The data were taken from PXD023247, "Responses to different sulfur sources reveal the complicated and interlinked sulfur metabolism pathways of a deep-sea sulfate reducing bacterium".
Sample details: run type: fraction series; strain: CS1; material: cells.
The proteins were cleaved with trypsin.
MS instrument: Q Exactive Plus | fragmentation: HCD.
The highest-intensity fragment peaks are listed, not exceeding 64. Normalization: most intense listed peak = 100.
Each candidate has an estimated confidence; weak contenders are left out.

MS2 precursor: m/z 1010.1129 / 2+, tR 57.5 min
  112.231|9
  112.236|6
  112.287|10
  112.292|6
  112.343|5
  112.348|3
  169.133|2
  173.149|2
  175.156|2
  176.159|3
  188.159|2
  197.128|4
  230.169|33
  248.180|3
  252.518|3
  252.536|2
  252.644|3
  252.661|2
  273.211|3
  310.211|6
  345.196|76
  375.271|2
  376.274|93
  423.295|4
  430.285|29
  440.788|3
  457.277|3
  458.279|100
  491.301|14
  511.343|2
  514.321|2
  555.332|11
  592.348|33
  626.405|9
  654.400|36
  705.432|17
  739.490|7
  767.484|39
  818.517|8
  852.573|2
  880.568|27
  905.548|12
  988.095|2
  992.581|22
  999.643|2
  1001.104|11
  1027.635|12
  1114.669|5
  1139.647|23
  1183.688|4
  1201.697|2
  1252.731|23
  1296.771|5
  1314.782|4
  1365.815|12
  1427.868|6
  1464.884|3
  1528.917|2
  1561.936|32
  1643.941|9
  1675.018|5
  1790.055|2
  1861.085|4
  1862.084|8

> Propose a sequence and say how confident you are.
{"(tmt)-DLPVILFSSLITDK(tmt)": "99%"}

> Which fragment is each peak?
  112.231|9 ?
  112.236|6 ?
  112.287|10 ?
  112.292|6 ?
  112.343|5 ?
  112.348|3 ?
  169.133|2 internal PV-CO
  173.149|2 ?
  175.156|2 ?
  176.159|3 ?
  188.159|2 ?
  197.128|4 internal PV
  230.169|33 tag ion
  248.180|3 ?
  252.518|3 ?
  252.536|2 ?
  252.644|3 ?
  252.661|2 ?
  273.211|3 ?
  310.211|6 internal LPV
  345.196|76 b1
  375.271|2 ?
  376.274|93 y1
  423.295|4 internal LPVI
  430.285|29 a2
  440.788|3 ?
  457.277|3 ?
  458.279|100 b2
  491.301|14 y2
  511.343|2 ?
  514.321|2 ?
  555.332|11 b3
  592.348|33 y3
  626.405|9 a4
  654.400|36 b4
  705.432|17 y4
  739.490|7 a5
  767.484|39 b5
  818.517|8 y5
  852.573|2 a6
  880.568|27 b6
  905.548|12 y6
  988.095|2 ?
  992.581|22 y7
  999.643|2 a7
  1001.104|11 precursor-H2O^2
  1027.635|12 b7
  1114.669|5 b8
  1139.647|23 y8
  1183.688|4 b9-H2O
  1201.697|2 b9
  1252.731|23 y9
  1296.771|5 b10-H2O
  1314.782|4 b10
  1365.815|12 y10
  1427.868|6 b11
  1464.884|3 y11
  1528.917|2 b12
  1561.936|32 y12
  1643.941|9 b13
  1675.018|5 y13
  1790.055|2 ?
  1861.085|4 ?
  1862.084|8 ?

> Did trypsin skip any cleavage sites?
Count: 0.

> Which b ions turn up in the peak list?
b1, b2, b3, b4, b5, b6, b7, b8, b9, b10, b11, b12 and b13.

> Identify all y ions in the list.
y1, y2, y3, y4, y5, y6, y7, y8, y9, y10, y11, y12 and y13.